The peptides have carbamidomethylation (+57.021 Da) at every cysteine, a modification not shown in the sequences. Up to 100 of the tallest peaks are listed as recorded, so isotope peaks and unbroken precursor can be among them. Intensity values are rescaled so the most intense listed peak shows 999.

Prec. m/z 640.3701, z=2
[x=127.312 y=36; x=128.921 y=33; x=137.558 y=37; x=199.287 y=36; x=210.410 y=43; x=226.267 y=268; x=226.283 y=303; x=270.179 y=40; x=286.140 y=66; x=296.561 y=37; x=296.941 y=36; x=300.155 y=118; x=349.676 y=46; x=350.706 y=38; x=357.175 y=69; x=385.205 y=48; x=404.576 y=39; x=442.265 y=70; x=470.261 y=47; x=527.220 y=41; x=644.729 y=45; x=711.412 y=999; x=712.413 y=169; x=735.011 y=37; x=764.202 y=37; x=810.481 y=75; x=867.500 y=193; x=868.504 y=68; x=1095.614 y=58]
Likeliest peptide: LADLGVPAPTAVR
Confidence: 0.90
Formula: C57H98N16O17; Precursor error: -3.1 ppm; Protein's organism: Chlamydomonas reinhardtii; Measured neutral mass: 1278.726 Da; Peptide ends: one end was not made by the enzyme; Order not shown by the fragments: L1-A2, P7-R13
Ion assignments: [(711.41, "y7"), (810.48, "y8"), (867.50, "y9"), (1095.61, "y11"), (300.16, "b3"), (470.26, "b5"), (442.27, "a5"), (270.18, "internal LGV"), (286.14, "internal DLG"), (357.18, "internal ADLG"), (385.21, "internal DLGV"), (712.41, "y7 M+1"), (868.50, "y9 M+1")]

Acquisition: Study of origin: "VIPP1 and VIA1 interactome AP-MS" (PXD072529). Species in the dataset: Synechocystis sp. PCC 6803 and Chlamydomonas reinhardtii. Sample conditions: extract: co-immunoprecipitation eluate, in-gel trypsin digest. The proteins were cleaved with trypsin. Fragmentation technique: HCD.